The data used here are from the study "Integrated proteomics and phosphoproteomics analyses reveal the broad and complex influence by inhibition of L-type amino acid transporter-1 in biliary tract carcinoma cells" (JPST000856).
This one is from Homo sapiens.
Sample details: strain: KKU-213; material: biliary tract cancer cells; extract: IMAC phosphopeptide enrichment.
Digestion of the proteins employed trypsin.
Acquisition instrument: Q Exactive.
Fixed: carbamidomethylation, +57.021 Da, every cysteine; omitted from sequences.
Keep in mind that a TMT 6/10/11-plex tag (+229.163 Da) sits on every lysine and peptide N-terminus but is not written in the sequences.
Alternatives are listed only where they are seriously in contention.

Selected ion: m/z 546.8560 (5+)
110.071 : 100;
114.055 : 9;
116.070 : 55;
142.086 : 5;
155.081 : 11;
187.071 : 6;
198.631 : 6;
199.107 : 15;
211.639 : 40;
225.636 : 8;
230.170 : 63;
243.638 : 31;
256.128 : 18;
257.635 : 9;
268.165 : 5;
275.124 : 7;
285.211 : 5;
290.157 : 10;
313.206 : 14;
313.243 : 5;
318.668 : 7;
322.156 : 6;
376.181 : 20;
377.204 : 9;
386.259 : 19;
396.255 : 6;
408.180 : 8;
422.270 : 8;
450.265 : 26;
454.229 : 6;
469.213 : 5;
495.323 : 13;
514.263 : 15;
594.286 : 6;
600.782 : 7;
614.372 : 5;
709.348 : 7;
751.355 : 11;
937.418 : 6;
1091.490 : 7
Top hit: M[Oxidation]HEGDEGPGHHHKPGLGEGT[Phospho]P
Confidence: highly likely
Other contenders: none
Modified residues: oxidation on M1 and phosphorylation on T20
Error: +0.5 ppm
Share of listed intensity explained: 59%
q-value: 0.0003
Protein: Protein S100-A9 (S100A9, P06702)
Residues: 94-114
Species: Homo sapiens
Residues the ladder does not order: G4-D5, E6-T20
Annotated peaks: 110.071 (imm H), 116.070 (y(1)), 199.107 (y(2)-H3PO4), 230.170 (cleaved tag), 256.128 (y(3)-H3PO4), 257.635 (b(2)++), 268.165 (internal PGL), 322.156 (b(3)++), 377.204 (b(1)), 408.180 (b(5)++), 450.265 (b(2)-CH4SO), 454.229 (internal PGLGE), 514.263 (b(2)), 709.348 (y(8)-H3PO4), 751.355 (b(5)-CH4SO), 937.418 (b(7)-CH4SO), 1091.490 (b(9)-CH4SO)